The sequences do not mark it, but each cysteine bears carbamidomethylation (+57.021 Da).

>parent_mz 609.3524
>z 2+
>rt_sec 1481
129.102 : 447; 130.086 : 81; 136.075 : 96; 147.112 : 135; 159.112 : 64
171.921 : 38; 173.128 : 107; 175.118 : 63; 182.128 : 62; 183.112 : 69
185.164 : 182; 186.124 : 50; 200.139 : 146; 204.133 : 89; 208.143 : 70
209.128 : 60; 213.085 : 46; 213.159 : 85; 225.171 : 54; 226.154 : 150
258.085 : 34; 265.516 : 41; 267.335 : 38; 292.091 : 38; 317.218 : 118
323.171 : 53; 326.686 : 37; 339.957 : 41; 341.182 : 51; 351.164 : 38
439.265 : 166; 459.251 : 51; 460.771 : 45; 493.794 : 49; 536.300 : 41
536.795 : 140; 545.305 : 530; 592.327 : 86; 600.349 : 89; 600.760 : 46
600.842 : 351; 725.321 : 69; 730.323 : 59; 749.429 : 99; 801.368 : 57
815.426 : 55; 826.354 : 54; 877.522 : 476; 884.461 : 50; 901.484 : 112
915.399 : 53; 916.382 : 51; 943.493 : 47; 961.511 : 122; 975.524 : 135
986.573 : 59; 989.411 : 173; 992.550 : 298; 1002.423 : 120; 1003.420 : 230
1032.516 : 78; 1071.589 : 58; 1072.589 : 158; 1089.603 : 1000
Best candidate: KPDYRLQLGK (confidence 99%)
Modified residues: none | Elemental formula: C55H92N16O15 | Theoretical neutral mass: 1216.6928 Da | Explained intensity: 63% | Bonds covered: 6 of 9 | Observed mass: 1216.690 Da | Residues whose order the peaks leave open: Y4-Q7
Ion assignments:
- 129.102: y1-18
- 130.086: y1-17
- 136.075: imm Y
- 147.112: y1
- 186.124: y2-18
- 204.133: y2
- 208.143: b2-18
- 209.128: b2-17
- 213.085: int PD
- 226.154: b2
- 317.218: y3
- 323.171: b3-18
- 341.182: b3
- 439.265: y7^2
- 536.300: b9^2
- 536.795: y9-17^2
- 545.305: y9^2
- 600.349: parent-18^2
- 600.842: parent-17^2
- 877.522: y7
- 884.461: b7-17
- 901.484: b7
- 975.524: y8-17
- 992.550: y8
- 1071.589: b9
- 1089.603: y9

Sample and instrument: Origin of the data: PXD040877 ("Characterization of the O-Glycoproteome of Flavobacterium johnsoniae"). The specimen is from Flavobacterium johnsoniae UW101. Recorded for this sample: strain: UW101; extract: SDS-PAGE gel bands, trypsin digest. Proteolysis: trypsin. Acquired on Orbitrap Fusion Lumos.